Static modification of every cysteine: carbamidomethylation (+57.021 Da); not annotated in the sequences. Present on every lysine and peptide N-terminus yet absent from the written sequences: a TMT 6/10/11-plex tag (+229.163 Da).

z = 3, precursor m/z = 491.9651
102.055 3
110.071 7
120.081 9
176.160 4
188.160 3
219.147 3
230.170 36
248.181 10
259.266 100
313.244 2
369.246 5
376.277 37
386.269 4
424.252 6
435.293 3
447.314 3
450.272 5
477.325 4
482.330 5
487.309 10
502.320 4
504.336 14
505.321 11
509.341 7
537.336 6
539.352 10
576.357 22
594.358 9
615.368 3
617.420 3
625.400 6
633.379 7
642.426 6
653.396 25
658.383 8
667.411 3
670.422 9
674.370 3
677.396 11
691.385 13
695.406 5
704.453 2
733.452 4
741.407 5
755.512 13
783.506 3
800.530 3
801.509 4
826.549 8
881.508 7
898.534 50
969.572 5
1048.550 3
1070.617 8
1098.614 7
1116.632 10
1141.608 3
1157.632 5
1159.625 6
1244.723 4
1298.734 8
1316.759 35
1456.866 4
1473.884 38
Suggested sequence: RLGNLDAEK, probability 99%
Modified residues: only the fixed ones | Formula: C58[13C]8H114N16[15N]2O19 | Mass error: +1.2 ppm | Matched intensity: 48% | Protein's organism: Bacillus subtilis | Observed mass: 1472.873 Da | Stretches of unproven order: L2-N4
What each peak is: 376.277 is y1+, 505.321 is y2+, 576.357 is y3+, 691.385 is y4+, 386.269 is b1+, 670.422 is b4+, 783.506 is b5+, 898.534 is b6+, 969.572 is b7+, 1098.614 is b8+, 487.309 is y2-H2O+, 1070.617 is y8-H2O+, 482.330 is b2-NH3+, 539.352 is b3-NH3+, 653.396 is b4-NH3+, 881.508 is b6-NH3+, 642.426 is a4+, 755.512 is a5+, 1473.884 is p+, 102.055 is immonium E, 230.170 is cleaved tag
Probably mixed in: HGLGTFEQK/3 at m/z 492.29, with 424.252 is b2+, 504.336 is y2+, 537.336 is b3+, 594.358 is b4+, 633.379 is y3+, 695.406 is b5+

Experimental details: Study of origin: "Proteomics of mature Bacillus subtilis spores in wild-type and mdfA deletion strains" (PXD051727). Sample: Bacillus subtilis PY79. Sample details: strain: PY79; material: mature spores; extract: high pH reversed-phase peptide fraction; fraction: 4. The peptides come from proteins digested with trypsin. The spectra were recorded on Orbitrap Fusion.